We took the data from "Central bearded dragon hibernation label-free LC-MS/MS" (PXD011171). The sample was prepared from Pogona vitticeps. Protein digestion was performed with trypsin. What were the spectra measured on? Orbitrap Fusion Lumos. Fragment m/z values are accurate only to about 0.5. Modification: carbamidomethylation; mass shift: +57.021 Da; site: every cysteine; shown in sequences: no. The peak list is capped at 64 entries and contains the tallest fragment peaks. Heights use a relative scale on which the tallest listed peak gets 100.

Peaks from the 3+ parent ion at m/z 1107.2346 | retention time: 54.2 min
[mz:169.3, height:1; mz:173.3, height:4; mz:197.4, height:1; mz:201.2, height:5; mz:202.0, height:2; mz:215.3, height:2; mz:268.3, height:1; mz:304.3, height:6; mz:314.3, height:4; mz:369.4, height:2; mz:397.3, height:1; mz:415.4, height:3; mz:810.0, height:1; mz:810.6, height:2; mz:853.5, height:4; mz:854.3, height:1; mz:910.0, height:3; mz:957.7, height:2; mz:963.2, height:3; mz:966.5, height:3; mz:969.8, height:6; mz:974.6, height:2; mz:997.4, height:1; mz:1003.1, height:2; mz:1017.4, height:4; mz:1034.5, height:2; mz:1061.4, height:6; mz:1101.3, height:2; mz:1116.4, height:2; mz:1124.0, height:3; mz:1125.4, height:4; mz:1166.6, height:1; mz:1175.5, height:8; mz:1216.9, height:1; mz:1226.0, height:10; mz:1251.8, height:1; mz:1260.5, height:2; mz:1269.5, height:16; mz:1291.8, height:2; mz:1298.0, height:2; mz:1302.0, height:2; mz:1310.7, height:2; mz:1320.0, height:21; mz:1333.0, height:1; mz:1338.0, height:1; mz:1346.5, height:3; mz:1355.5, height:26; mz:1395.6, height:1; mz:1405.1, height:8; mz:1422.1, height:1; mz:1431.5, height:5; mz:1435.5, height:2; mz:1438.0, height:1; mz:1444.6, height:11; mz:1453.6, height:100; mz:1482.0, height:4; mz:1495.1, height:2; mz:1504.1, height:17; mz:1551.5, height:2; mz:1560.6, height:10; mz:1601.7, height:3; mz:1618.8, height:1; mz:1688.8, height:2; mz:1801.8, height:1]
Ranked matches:
#1 TVLTPVATSTTQSTLLSPTESTEQIASRDER - 99%
Modifications: none | Formula: C138H235N39O55 | Error: +0.9 ppm | Explained intensity: 77% | Cleavages seen: 14 of 30 | Protein match: Synaptopodin-2 isoform X1 (SYNPO2, A0A6J0SQE1) | Residues: 651-681 | Organism: Pogona vitticeps | Precursor neutral mass: 3318.682 Da | Residues whose order the peaks leave open: T1-V2, T11-S13, S17-D29, E30-R31
Marked peaks: 173.3 a2 | 201.2 b2 | 304.3 y2 | 314.3 b3 | 415.4 b4 | 853.5 y15++ | 910.0 y16++ | 966.5 y17++ | 1017.4 y18++ | 1175.5 y21++ | 1226.0 y22++ | 1260.5 y23-H2O++ | 1269.5 y23++ | 1310.7 y24-H2O++ | 1320.0 y24++ | 1355.5 y25++ | 1405.1 y26++ | 1444.6 y27-H2O++ | 1453.6 y27++ | 1495.1 y28-H2O++ | 1504.1 y28++ | 1551.5 y29-H2O++ | 1560.6 y29++ | 1688.8 y15-NH3